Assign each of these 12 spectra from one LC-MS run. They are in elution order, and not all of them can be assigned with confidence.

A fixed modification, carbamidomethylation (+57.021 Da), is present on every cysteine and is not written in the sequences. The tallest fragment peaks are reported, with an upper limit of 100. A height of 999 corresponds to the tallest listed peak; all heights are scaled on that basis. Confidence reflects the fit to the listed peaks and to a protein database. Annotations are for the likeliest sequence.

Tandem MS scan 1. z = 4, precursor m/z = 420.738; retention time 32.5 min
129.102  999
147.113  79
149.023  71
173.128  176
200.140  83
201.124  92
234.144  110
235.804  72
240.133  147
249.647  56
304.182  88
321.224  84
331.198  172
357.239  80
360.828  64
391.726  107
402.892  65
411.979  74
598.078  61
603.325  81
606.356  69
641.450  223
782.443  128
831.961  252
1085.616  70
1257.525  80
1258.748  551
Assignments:
y1	147.113
y2	234.144
y3	331.198
y7	782.443
y7++	391.726
y8+++	304.182
b2	200.140
y1-H2O	129.102
y11-H2O++	603.325
Proposed sequence: KAKEPSEKPPEKPSK - good, 90%
Measured neutral mass: 1678.923 Da

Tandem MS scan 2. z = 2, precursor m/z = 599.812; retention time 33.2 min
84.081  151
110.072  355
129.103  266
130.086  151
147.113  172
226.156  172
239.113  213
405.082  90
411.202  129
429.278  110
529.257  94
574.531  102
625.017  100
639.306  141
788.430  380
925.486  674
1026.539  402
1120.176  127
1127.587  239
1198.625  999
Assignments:
y1	147.113
y4	429.278
y7	788.430
y8	925.486
y9	1026.539
y10	1127.587
b4	411.202
b6	639.306
y1-H2O	129.103
y1-NH3	130.086
parent	1198.625
internal PK	226.156
internal TH	239.113
imm K-NH3	84.081
imm H	110.072
Proposed sequence: ATTHEVMGPKK - good, 90%
Species: Rattus norvegicus
Measured neutral mass: 1197.609 Da

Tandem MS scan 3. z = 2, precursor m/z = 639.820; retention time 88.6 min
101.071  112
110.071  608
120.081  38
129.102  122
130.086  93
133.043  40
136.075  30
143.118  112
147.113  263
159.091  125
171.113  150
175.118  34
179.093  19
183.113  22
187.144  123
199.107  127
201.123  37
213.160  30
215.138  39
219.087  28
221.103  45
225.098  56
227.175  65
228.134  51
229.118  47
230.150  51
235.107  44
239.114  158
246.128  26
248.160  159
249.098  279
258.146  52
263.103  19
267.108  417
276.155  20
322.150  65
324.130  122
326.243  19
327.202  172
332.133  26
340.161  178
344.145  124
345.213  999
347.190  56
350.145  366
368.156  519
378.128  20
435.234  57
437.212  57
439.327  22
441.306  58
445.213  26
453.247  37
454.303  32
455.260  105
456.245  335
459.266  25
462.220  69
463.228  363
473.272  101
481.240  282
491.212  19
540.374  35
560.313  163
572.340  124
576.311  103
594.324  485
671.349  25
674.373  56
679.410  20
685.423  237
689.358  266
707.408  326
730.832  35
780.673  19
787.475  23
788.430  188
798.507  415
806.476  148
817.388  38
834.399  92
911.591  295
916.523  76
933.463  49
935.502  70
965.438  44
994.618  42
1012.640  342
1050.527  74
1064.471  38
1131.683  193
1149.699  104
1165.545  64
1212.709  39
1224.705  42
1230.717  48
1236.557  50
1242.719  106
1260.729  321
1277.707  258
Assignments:
y1	175.118
y4	459.266
y5	560.313
y6	689.358
y7	788.430
y8	935.502
y9	1050.527
y10	1165.545
b2	229.118
b3	344.145
b4	491.212
y6-H2O	671.349
a2	201.123
imm F	120.081
Proposed sequence: LDDFVETGNIR - good, 90%
Species: Rattus norvegicus
Measured neutral mass: 1277.625 Da
Another precursor seems to contribute: VAWVSHDSTVCLVDAEK, charge 3, m/z 639.31; its peaks: y1 147.113, b2 171.113, y2 276.155, y3 347.190, y4 462.220, y6 674.373, y7 834.399

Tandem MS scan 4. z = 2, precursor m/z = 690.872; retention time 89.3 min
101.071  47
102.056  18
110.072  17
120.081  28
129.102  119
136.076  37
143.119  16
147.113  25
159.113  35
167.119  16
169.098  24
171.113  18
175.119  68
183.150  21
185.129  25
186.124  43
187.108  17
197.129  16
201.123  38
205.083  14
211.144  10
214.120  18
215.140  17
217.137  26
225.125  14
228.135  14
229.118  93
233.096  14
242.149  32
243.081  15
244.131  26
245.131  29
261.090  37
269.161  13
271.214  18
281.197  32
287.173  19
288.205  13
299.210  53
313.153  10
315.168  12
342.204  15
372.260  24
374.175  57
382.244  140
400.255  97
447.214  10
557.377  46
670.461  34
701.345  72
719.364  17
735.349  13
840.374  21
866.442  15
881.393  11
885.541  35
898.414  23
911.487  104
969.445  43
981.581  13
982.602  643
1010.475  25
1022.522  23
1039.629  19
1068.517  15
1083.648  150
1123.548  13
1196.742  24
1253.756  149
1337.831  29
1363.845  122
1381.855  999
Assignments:
y1	147.113
y6	701.345
y8	911.487
b2	229.118
b3	342.204
y1-H2O	129.102
y2-NH3	244.131
y9-NH3	1022.522
a2	201.123
imm Q	101.071
imm E	102.056
Proposed sequence: VEIQPLPDVENK - good, 90%
Species: Rattus norvegicus
Measured neutral mass: 1379.729 Da

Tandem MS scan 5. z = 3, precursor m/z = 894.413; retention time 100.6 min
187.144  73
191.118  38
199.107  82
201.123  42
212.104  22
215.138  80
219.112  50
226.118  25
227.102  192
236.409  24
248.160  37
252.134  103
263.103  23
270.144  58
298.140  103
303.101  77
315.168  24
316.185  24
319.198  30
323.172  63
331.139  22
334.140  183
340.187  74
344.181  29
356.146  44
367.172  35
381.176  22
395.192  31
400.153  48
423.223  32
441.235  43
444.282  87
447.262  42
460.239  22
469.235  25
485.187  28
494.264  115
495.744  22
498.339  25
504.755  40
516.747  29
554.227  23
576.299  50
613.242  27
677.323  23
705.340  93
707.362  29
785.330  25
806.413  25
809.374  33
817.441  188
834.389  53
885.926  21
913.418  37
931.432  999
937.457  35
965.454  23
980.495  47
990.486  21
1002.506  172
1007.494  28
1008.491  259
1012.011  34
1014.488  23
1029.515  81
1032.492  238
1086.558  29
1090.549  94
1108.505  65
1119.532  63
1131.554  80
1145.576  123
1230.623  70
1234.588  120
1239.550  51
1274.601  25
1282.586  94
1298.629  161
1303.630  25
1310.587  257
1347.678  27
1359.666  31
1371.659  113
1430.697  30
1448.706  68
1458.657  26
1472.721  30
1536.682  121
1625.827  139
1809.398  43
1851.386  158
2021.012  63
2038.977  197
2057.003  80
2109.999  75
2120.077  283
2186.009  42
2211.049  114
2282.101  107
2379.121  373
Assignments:
y2	248.160
y3	319.198
y4	447.262
y5	576.299
y6	705.340
y7	834.389
y8	931.432
y9	1032.492
y9++	516.747
y10	1145.576
y11	1274.601
y12	1371.659
y18	2038.977
y19	2109.999
y20	2211.049
y21	2282.101
y22	2379.121
b2	303.101
b3	400.153
b10	1108.505
b11	1239.550
b12	1310.587
b14	1536.682
y8-H2O	913.418
y9-H2O	1014.488
y12-H2O++	677.323
b5-H2O	554.227
a12	1282.586
internal LT-CO	187.144
internal TP	199.107
internal LT	215.138
internal EP	227.102
internal PAT-H2O	252.134
internal PAT	270.144
internal EPA	298.140
internal PEL	340.187
internal ELT	344.181
internal PEE	356.146
internal PELT	441.235
internal PEEE	485.187
internal PEEEQ	613.242
Proposed sequence: (ac)-MEPATAPRPDMAPELTPEEEQATK - good, 90%
Species: Rattus norvegicus
Measured neutral mass: 2680.217 Da
Another precursor seems to contribute: AFDLNPPEAVPQQKDPDPEFPTVK, charge 3, m/z 893.78; its peaks: b2 219.112, b3 334.140, y4 444.282, y7 817.441, y14 1625.827

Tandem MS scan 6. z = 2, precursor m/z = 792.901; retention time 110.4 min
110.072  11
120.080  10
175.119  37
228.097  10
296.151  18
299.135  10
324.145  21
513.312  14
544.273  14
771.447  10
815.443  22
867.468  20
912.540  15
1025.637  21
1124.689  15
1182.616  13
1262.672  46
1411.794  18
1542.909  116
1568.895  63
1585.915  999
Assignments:
y1	175.119
y7	867.468
y10	1182.616
imm F	120.080
Proposed sequence: SDSIDTVSVPYVFR - tentative, 60%
Measured neutral mass: 1583.787 Da

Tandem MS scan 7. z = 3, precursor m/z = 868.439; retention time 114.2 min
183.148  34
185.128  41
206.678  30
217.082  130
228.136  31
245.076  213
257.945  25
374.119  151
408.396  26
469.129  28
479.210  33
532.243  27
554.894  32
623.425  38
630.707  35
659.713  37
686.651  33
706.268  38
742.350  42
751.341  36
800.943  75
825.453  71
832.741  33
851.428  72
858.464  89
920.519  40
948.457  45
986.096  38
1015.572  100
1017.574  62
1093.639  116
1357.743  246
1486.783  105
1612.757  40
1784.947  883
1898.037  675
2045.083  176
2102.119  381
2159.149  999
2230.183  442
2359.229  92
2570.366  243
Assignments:
y12	1357.743
y13	1486.783
y16	1784.947
y17	1898.037
y18	2045.083
y19	2102.119
y20	2159.149
y21	2230.183
y22	2359.229
b2	245.076
b3	374.119
b7	706.268
a2	217.082
internal IA	185.128
internal NL	228.136
Proposed sequence: DEEAGGFIANLEPVSLSDREVISR - good, 90%
Species: Rattus norvegicus
Measured neutral mass: 2602.295 Da

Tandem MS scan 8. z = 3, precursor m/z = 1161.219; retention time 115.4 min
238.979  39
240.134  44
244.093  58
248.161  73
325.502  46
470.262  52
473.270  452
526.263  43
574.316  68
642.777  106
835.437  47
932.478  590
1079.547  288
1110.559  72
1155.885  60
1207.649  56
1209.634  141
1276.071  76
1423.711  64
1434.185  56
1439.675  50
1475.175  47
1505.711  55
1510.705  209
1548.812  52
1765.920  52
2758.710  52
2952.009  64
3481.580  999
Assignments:
y2	248.161
y4	473.270
y5	574.316
y7	835.437
y8	932.478
y9	1079.547
y10	1207.649
b4	470.262
b9	1110.559
b10	1209.634
b12	1439.675
b13	1510.705
internal QD	244.093
Proposed sequence: ILQDFVEHQVDDAMMSEASQKFPFNTPQTK - good, 90%
Species: Rattus norvegicus
Measured neutral mass: 3480.635 Da

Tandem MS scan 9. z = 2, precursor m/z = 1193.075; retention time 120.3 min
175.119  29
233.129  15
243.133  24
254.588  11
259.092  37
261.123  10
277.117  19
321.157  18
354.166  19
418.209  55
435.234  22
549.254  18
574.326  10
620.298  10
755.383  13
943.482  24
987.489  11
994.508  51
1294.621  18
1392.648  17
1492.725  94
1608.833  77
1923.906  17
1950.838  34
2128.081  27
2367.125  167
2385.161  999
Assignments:
y1	175.119
y3	435.234
y9	994.508
y13++	755.383
y14	1608.833
b2	259.092
y2-NH3	321.157
y3-NH3	418.209
y13-NH3	1492.725
b3-H2O	354.166
parent	2385.161
Proposed sequence: EELEFEVPFRDLGFNGAPYR - good, 90%
Species: Rattus norvegicus
Measured neutral mass: 2384.135 Da

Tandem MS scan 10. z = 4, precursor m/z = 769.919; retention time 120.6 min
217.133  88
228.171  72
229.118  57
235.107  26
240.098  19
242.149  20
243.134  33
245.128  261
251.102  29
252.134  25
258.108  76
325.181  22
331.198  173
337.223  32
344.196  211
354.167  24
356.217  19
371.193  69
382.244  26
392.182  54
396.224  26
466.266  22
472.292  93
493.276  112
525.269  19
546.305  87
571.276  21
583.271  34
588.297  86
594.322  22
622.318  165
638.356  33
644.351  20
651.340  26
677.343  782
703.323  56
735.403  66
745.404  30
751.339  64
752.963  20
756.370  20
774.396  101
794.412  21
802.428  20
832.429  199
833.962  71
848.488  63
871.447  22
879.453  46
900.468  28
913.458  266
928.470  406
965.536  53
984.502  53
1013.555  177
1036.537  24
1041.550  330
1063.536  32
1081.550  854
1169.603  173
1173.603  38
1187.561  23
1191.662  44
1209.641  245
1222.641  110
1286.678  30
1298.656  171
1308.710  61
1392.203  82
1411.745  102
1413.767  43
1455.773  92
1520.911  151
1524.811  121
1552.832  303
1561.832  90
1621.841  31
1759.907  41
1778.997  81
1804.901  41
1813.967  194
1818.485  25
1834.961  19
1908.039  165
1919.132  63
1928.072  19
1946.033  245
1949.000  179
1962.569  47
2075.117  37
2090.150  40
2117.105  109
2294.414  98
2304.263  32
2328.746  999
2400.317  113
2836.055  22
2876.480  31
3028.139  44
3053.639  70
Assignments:
y3	331.198
y5	588.297
y6	703.323
y8	913.458
y9	984.502
y10	1081.550
y11	1209.641
y12	1308.710
y13	1455.773
y14	1552.832
y16	1778.997
y17	1908.039
y22	2400.317
b4	546.305
b5	677.343
b6	774.396
b7	871.447
b8	928.470
b9	1041.550
b10	1169.603
b11	1298.656
b12	1411.745
b13	1524.811
y5-NH3	571.276
y10-H2O	1063.536
y22-H2O++	1191.662
b14-H2O++	802.428
a8	900.468
a9	1013.555
internal PF-CO	217.133
internal VK	228.171
internal ID	229.118
internal QE-H2O	240.098
internal LQ	242.149
internal EL	243.134
internal PF	245.128
internal PPG	252.134
internal QE	258.108
internal PFV	344.196
internal ELI	356.217
internal LQE	371.193
internal PGLQ	396.224
internal PFVK	472.292
internal PPGLQ	493.276
internal PGLQE	525.269
internal PIDQE	583.271
internal PPGLQE	622.318
Proposed sequence: LREFMPPGLQELIPFVKPAPIDQEPSK - firm, 99%
Species: Rattus norvegicus
Measured neutral mass: 3075.647 Da

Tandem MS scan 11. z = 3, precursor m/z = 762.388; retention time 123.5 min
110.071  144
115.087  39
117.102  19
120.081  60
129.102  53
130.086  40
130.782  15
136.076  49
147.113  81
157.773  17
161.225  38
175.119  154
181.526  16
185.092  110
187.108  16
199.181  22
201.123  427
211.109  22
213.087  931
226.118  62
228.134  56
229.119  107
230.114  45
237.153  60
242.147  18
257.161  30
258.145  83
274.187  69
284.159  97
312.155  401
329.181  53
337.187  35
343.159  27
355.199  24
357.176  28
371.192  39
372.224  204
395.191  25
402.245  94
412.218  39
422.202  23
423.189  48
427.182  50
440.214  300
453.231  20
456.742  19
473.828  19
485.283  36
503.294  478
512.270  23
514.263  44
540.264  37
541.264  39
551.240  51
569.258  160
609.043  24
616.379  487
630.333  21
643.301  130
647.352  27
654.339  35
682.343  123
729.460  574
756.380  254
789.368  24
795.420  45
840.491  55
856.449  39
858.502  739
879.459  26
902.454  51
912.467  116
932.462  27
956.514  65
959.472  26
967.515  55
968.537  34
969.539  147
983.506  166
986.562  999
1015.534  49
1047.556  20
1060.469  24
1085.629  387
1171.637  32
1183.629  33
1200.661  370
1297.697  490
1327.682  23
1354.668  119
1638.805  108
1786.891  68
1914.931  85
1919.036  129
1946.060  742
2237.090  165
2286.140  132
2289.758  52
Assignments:
y1	147.113
y3	372.224
y5	647.352
b4	514.263
b5	643.301
b6	756.380
b8	912.467
b8++	456.742
b9	983.506
b12	1354.668
b14	1638.805
y1-H2O	129.102
y1-NH3	130.086
y2-H2O	257.161
y2-NH3	258.145
y3-NH3	355.199
y5-NH3	630.333
imm H	110.071
imm F	120.081
Proposed sequence: RELDELVGAIEEHFFQPQK - good, 90%
Species: Rattus norvegicus
Measured neutral mass: 2284.142 Da

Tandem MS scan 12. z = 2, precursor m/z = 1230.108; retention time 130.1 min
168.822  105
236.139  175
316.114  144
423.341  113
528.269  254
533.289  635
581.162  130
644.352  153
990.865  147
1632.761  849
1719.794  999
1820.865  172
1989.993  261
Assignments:
y5	533.289
y15	1632.761
y16	1719.794
b5	528.269
internal EEG	316.114
Proposed sequence: LVEEGIVSPNDLDLVMSDGLGMR - tentative, 60%
Measured neutral mass: 2458.201 Da

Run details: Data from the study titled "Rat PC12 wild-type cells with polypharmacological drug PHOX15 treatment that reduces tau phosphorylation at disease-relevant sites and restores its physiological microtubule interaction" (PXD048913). Species: Rattus norvegicus. Digestion was done with trypsin. Spectrometer: Q Exactive.